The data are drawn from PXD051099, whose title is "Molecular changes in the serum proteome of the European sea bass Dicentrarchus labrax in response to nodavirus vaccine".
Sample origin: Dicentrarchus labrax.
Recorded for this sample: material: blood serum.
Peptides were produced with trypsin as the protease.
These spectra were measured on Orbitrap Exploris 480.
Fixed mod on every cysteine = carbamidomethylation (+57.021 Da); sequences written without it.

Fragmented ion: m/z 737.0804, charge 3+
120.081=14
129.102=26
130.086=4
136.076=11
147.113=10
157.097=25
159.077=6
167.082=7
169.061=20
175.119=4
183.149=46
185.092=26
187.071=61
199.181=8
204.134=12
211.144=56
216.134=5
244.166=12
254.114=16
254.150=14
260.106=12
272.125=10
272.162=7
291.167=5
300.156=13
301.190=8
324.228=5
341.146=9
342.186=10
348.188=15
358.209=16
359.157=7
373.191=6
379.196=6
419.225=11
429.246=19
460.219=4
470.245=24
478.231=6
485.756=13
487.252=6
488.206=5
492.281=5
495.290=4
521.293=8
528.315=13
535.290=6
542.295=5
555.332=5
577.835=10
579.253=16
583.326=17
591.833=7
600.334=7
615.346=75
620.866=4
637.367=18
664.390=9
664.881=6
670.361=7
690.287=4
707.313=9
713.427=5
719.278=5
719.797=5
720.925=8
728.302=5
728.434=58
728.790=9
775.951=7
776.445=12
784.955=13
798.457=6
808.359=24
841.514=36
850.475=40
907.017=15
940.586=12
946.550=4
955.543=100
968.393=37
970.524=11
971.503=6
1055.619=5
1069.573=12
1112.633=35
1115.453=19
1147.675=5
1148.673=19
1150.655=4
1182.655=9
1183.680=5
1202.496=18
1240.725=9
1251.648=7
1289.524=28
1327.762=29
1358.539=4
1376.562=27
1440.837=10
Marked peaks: 147.113: y1, 244.166: y2, 301.190: y3, 358.209: y4, 429.246: y5, 528.315: y6, 615.346: y7, 728.434: y8, 841.514: y9, 940.586: y10, 1055.619: y11, 1112.633: y12, 1240.725: y13, 620.866: y13 2+, 1327.762: y14, 664.390: y14 2+, 1440.837: y15, 720.925: y15 2+, 784.955: y16 2+, 850.475: y17 2+, 907.017: y18 2+, 955.543: y19 2+, 637.367: y19 3+, 187.071: b2, 300.156: b3, 129.102: y1-H2O, 130.086: y1-NH3, 775.951: y16-H2O 2+, 776.445: y16-NH3 2+, 169.061: b2-H2O, 379.196: b4-H2O, 492.281: b5-H2O, 1251.648: b12-H2O, 159.077: a2, 272.162: a3, 183.149: IP-CO internal, 211.144: IP internal, 216.134: SK internal, 260.106: MQ internal, 272.125: GDV internal, 324.228: IPL internal, 342.186: PLM internal, 373.191: LMQ internal, 460.219: MQIS internal, 470.245: PLMQ internal, 583.326: PLMQI internal, 670.361: PLMQIS internal
Candidates, best first:
1. EGIPLMQISKGDVLISVAGGPK [99%]
Modified residues: none
Monoisotopic mass: 2208.2188 Da
Intensity explained: 62%
Cleavages seen: 20 of 21
From protein: Sex hormone-binding globulin (shbg, Q5MNV9)
Residues: 101-122
Species: Dicentrarchus labrax